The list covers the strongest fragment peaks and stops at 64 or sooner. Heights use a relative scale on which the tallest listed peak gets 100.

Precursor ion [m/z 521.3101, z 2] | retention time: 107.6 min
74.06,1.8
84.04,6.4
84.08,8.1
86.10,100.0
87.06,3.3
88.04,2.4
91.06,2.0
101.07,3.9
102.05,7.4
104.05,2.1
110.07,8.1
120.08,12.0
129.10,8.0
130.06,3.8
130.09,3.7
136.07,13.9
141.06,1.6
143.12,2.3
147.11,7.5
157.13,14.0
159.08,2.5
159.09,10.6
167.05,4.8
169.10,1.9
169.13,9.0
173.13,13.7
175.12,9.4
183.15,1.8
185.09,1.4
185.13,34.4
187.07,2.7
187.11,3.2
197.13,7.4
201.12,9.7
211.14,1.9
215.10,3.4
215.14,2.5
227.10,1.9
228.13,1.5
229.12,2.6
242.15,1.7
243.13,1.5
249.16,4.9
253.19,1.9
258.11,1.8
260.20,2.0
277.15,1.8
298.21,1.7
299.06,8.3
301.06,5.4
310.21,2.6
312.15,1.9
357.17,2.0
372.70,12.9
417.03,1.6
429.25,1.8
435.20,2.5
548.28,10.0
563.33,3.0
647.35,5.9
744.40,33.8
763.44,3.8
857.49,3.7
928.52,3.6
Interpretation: IALPVLMER 0.99
Calculated mass: 1040.6052 Da; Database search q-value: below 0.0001
Annotated peaks: 84.04 (E-H2O immonium), 86.10 (L/I immonium), 102.05 (E immonium), 104.05 (M immonium), 157.13 (a2), 169.13 (int(PV-CO)), 175.12 (y1), 183.15 (int(LP-CO)), 185.13 (b2), 197.13 (int(PV)), 211.14 (int(LP)), 298.21 (b3), 310.21 (int(LPV)), 372.70 (y6^2), 429.25 (y7^2), 435.20 (y3), 548.28 (y4), 647.35 (y5), 744.40 (y6), 857.49 (y7), 928.52 (y8)

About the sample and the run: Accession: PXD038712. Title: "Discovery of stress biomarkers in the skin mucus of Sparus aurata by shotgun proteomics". organism=Sparus aurata. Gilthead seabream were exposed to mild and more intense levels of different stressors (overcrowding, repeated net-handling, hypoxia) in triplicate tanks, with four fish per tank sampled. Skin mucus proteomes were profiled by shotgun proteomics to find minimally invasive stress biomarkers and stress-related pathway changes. Recorded for this sample: material: skin mucus; treatment: hypoxia. The digesting enzyme was trypsin. Recorded on Q Exactive.